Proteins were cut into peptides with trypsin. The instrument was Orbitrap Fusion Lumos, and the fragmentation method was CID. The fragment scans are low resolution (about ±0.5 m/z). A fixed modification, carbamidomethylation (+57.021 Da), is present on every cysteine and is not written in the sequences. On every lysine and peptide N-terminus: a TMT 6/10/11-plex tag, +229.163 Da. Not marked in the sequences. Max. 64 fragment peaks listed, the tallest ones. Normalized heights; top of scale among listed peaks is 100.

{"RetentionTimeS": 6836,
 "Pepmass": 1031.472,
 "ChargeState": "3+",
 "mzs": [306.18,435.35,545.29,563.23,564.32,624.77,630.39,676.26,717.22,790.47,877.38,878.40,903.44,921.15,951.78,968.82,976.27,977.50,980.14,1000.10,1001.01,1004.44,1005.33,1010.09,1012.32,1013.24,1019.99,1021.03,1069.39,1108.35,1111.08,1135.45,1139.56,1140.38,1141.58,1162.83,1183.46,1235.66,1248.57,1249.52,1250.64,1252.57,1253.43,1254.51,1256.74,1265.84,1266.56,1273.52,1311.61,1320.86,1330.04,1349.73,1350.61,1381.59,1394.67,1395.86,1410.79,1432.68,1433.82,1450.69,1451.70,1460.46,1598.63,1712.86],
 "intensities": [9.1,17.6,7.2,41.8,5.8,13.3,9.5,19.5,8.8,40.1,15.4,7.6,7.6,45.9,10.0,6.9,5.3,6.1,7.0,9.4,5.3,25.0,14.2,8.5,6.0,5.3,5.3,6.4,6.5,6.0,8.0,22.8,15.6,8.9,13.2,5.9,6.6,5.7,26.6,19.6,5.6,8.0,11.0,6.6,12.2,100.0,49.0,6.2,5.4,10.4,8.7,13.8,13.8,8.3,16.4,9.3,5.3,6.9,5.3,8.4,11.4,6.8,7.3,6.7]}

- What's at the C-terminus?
  Arginine (R).

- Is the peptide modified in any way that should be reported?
  Yes; oxidation on M17.

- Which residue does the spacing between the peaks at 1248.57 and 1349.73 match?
  Measured gap 101.16 versus residue mass 101.05: a match to threonine (T).

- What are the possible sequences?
  EAQNTCAMLTTFNEIDM[Oxidation]SNIQEMR
ID confidence: very high, 99%

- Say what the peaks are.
  306.18 y2+ | 435.35 y3+ | 563.23 y4+ | 676.26 y5+ | 877.38 y7+ | 1139.56 y9+ | 1252.57 y10+ | 1381.59 y11+ | 1004.44 b7+ | 1135.45 b8+ | 1248.57 b9+ | 624.77 b9++ | 1349.73 b10+ | 1450.69 b11+ | 921.15 b14++ | 977.50 b15++ | 1108.35 b17++ | 1265.84 b20++ | 1330.04 b21++ | 545.29 y4-H2O+ | 1432.68 b11-H2O+ | 1256.74 b20-H2O++ | 1320.86 b21-H2O++ | 790.47 y6+ or b12-H2O++ | 564.32 y4+ isotope | 878.40 y7+ isotope | 1005.33 b7+ isotope | 1140.38 y9+ isotope | 1249.52 b9+ isotope | 1350.61 b10+ isotope | 1433.82 b11-H2O+ isotope

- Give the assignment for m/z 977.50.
  That peak, m/z 977.50, is b15++: the first 15 residues (EAQNTCAMLTTFNEI), charge 2+.